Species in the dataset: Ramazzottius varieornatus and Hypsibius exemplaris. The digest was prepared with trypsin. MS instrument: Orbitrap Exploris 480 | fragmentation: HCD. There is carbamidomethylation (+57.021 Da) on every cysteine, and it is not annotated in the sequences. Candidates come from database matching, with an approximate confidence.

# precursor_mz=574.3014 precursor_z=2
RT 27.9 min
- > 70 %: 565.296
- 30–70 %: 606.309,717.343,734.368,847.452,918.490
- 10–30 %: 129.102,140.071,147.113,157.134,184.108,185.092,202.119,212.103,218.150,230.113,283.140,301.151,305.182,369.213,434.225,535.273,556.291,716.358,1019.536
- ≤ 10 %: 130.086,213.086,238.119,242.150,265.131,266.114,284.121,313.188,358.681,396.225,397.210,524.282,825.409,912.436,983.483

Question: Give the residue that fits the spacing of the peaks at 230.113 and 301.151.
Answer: The match is alanine (A): gap 71.038, residue mass 71.037.

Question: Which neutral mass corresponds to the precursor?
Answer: (m/z − 1.00728) × 2 = 1146.588 Da.

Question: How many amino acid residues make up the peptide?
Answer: Its length is 11 residues.

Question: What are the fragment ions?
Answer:
147.113 → y1 +K
218.150 → y2 +A
305.182 → y3 +S
434.225 → y4 +E
535.273 → y5 +T
606.309 → y6 +A
734.368 → y7 +Q
847.452 → y8 +I
918.490 → y9 +A
1019.536 → y10 +T
230.113 → b2 +QT
301.151 → b3 +A
129.102 → y1-H2O
130.086 → y1-NH3
716.358 → y7-H2O
717.343 → y7-NH3
358.681 → y7-H2O++
212.103 → b2-H2O
213.086 → b2-NH3
283.140 → b3-H2O
284.121 → b3-NH3
396.225 → b4-H2O
397.210 → b4-NH3
524.282 → b5-H2O
825.409 → b8-H2O
912.436 → b9-H2O
983.483 → b10-H2O
202.119 → a2
565.296 → precursor-H2O++
242.150 → internal-IQ
313.188 → internal-AIQ

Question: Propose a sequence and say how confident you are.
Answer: QTAIQATESAK (0.99)

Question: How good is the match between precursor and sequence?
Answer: Referenced to the computed m/z of 574.3013, the error is +0.2 ppm.

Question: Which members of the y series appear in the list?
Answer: y1, y2, y3, y4, y5, y6, y7, y8, y9 and y10.